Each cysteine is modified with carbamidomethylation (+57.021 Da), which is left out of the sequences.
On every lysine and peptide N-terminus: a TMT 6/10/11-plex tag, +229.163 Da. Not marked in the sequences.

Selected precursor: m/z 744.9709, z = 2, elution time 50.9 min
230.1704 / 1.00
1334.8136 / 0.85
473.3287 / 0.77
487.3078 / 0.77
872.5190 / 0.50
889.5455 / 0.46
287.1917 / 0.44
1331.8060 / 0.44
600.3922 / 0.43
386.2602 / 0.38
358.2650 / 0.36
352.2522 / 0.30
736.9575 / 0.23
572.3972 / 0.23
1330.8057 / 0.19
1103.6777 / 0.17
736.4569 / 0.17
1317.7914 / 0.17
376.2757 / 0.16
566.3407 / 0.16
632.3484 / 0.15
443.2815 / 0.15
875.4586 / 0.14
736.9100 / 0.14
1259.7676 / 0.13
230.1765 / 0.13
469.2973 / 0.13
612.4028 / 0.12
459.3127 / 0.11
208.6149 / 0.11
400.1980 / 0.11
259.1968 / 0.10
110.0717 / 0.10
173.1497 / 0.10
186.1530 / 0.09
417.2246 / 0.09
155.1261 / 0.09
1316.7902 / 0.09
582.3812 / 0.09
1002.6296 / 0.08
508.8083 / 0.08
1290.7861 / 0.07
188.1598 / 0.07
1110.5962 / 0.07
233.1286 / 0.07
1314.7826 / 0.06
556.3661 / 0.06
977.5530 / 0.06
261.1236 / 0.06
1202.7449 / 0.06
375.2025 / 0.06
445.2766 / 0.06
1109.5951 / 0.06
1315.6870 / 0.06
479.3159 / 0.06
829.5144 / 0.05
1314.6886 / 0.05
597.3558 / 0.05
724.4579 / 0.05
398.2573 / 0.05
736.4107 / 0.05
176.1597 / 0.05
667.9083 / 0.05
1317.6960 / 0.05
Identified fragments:
- cleaved tag, 230.1704
- internal-PY-28, 233.1286
- a_1, 259.1968
- internal-PY, 261.1236
- b_1, 287.1917
- a_2, 358.2650
- y_1, 376.2757
- b_2, 386.2602
- internal-PYR, 417.2246
- y_5^2, 445.2766
- a_3, 459.3127
- b_3-18, 469.2973
- y_2, 473.3287
- b_3, 487.3078
- b_7^2, 508.8083
- a_4, 572.3972
- b_4-18, 582.3812
- b_4, 600.3922
- y_3-17, 612.4028
- precursor-17^2, 736.4569
- precursor-17^2 13C, 736.9575
- y_5-17, 872.5190
- y_5, 889.5455
- y_6, 1002.6296
- y_7, 1103.6777
- y_8, 1202.7449
Best hit: GVTIPYRPK (99%)
Modifications: only the fixed ones; Formula: C64[13C]8H119N15[15N]2O16; Calculated mass: 1487.9230 Da; Mass error: +2.9 ppm; Explained intensity: 60%; Bonds covered: 6 of 8; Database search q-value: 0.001; Neutral mass: 1487.927 Da

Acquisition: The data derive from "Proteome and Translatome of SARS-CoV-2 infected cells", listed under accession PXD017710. Derived from Homo sapiens. Recorded for this sample: run type: fraction series; material: cells; fraction: 7. Enzymatic digestion was performed using trypsin. Instrument: Q Exactive HF, HCD.